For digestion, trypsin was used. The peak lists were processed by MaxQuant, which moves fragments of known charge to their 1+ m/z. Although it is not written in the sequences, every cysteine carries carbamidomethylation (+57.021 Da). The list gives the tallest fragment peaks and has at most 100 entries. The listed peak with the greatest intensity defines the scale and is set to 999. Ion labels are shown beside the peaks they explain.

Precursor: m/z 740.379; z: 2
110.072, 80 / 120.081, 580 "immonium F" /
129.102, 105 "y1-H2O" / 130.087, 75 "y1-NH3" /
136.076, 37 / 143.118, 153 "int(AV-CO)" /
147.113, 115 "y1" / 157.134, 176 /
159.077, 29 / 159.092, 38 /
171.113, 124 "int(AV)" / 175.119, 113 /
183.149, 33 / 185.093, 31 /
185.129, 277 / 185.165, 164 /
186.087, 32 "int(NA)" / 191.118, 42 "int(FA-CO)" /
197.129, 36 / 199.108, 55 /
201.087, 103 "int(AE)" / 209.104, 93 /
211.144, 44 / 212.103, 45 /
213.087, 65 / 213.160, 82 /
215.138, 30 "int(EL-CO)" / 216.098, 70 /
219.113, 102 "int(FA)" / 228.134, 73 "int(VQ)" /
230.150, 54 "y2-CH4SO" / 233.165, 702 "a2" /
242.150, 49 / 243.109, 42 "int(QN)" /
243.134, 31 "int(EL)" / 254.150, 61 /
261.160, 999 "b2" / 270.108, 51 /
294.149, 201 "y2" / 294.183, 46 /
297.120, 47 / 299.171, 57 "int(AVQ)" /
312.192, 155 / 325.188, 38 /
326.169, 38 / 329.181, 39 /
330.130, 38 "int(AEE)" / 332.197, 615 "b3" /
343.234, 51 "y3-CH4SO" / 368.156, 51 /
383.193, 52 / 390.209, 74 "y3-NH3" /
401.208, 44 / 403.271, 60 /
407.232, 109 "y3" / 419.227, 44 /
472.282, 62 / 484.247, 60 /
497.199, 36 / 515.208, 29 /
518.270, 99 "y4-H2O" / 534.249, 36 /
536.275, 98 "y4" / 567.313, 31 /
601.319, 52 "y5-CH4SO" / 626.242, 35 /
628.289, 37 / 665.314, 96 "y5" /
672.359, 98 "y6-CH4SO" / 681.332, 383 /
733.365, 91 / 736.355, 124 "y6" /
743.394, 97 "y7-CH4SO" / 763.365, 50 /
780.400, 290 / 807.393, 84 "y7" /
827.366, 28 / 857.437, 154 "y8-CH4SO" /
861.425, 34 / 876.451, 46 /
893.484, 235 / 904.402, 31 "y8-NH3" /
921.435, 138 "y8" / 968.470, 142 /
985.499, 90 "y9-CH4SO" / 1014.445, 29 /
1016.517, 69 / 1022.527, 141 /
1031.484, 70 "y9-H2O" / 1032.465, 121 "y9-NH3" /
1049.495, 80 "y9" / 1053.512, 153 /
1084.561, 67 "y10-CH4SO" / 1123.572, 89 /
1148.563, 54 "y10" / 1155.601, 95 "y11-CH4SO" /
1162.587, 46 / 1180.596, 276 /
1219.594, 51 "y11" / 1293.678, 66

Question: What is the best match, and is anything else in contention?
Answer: LFAVQNAAEELM(+15.99)K
Certainty: very strong

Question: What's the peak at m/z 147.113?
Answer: Assignment for m/z 147.113: y1, i.e. the last residue (K), charge 1+.

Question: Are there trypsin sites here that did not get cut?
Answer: The peptide contains none.

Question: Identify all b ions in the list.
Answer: b2 and b3.